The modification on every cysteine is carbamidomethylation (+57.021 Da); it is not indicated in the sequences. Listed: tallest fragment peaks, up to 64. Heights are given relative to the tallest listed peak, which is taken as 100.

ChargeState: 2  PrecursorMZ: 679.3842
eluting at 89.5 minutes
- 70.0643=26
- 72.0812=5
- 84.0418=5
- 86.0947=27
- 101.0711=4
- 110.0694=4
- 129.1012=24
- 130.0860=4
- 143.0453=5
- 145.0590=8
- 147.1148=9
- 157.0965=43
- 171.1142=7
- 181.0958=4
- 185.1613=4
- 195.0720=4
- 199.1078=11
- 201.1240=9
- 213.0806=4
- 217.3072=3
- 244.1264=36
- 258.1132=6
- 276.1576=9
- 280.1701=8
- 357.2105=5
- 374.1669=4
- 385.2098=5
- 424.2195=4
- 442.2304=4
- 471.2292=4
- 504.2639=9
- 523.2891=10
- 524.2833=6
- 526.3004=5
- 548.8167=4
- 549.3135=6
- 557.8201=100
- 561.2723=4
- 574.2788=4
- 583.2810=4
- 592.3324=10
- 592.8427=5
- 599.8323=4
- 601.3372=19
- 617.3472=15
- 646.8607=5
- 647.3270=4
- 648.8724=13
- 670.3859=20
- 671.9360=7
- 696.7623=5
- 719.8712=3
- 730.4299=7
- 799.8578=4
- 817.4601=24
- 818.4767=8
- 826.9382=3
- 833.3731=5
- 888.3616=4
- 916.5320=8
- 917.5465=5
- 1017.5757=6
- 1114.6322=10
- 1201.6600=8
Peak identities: 147.1148 y1 +K, 276.1576 y2 +E, 504.2639 y4 +DI, 617.3472 y5 +I, 730.4299 y6 +I, 817.4601 y7 +S, 916.5320 y8 +V, 1017.5757 y9 +T, 1114.6322 y10 +P, 557.8201 y10(2+), 1201.6600 y11 +S, 601.3372 y11(2+), 157.0965 b1 +(carb)-L, 244.1264 b2 +S, 442.2304 b4 +PT, 130.0860 y1-NH3, 357.2105 y6-NH3(2+), 548.8167 y10-H2O(2+), 549.3135 y10-NH3(2+), 592.3324 y11-H2O(2+), 424.2195 b4-H2O, 523.2891 b5-H2O, 129.1012 a1, 181.0958 PT-H2O internal, 199.1078 PT internal, 201.1240 TV internal, 70.0643 immonium P, 72.0812 immonium V, 86.0947 immonium L/I
Match: (carb)-LSPTVSIIDIEK
Reliability: highly likely, 85%
Alternatives: nothing close
Chemical formula: C60H104N14O21 | Monoisotopic mass: 1356.7500 Da | Mass error: +2.8 ppm | Intensity explained: 70% | Bond coverage: 10 of 11 | From protein: Nitrous-oxide reductase (nosZ, I3R9L6) | Taxon: Haloferax mediterranei | Precursor neutral mass: 1356.754 Da | Stretches of unproven order: D9-I10

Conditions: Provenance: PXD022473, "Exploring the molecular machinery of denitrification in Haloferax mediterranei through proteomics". Sample origin: Haloferax mediterranei ATCC 33500. Sample conditions: strain: R-4 (ATCC 33500); material: membrane fraction (detergent micelles); genotype: wild type; treatment: anaerobic with 50 mM nitrate (denitrifying); time: 6 days anaerobic incubation; medium: 20% salt water with 0.5% yeast extract; extract: Triton X-100 solubilised membrane proteins; method: reversed-phase peptide LC, positive ESI QTOF, Auto MS/MS. The sample was digested using trypsin. The technique used to fragment the peptides was CID.